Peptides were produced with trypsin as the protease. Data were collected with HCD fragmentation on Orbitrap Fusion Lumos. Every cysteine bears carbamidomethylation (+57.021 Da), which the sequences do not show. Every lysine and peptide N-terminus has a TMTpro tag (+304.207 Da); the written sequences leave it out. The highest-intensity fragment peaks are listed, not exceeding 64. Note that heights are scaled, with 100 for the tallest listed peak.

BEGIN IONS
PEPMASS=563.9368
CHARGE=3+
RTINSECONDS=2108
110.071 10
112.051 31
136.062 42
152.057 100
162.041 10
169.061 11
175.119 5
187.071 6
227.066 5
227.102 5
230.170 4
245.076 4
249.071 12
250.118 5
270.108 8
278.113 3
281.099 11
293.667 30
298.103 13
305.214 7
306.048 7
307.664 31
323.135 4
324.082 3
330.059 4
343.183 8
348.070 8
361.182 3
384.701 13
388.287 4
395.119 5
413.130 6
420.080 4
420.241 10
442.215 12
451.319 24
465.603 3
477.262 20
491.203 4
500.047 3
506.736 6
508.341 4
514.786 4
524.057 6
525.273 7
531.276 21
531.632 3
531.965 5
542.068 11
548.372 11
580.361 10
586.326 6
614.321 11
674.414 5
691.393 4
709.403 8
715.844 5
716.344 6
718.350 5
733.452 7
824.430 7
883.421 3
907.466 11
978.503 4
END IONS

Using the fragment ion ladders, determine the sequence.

From precursor m/z 563.9368 and charge 3+, the neutral mass comes to 1688.789 Da.

Series: y; read from: C-terminus; start: water plus a proton (19.018):
y1 451.319: +432.301 = K(+304.21)
y2 580.361: +129.042 = E
y3 709.403: +129.042 = E
y4 824.430: +115.027 = D
Whole peptide (MH+) minus the last y ion: 865.37 = a stretch that the mass alone does not identify

b ions read from the N-terminal end; the starting point is a proton (1.007):
b1 420.241: +419.234 = D with the terminal +304.21
b2 477.262: +57.021 = G
b3 614.321: +137.059 = H

Between the cleavages of b 614.321 and y 824.430, by the precursor mass: 252.05 = a stretch that the mass alone does not identify

These steps get as far as DGH{252.05}DEEK, leaving the gaps open.

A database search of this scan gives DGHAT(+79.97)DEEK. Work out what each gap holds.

- AT(+79.97): calculated 252.051, observed 252.05
The peptide's calculated mass is 1688.790 Da.

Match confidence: 0.99
Matched peaks:
m/z 307.664: b3^2
m/z 451.319: y1
m/z 531.276: parent-H3PO4^3
m/z 477.262: b2
m/z 384.701: b5-H3PO4^2
m/z 442.215: b6-H3PO4^2
m/z 614.321: b3
m/z 907.466: y5-H3PO4
m/z 420.241: b1
m/z 110.071: H immonium
m/z 580.361: y2
m/z 709.403: y3
m/z 343.183: b4^2
m/z 824.430: y4
m/z 305.214: whole tag
m/z 586.326: a3
m/z 506.736: b7-H3PO4^2
m/z 978.503: y6-H3PO4
m/z 691.393: y3-H2O
m/z 491.203: b6^2
m/z 883.421: b6-H3PO4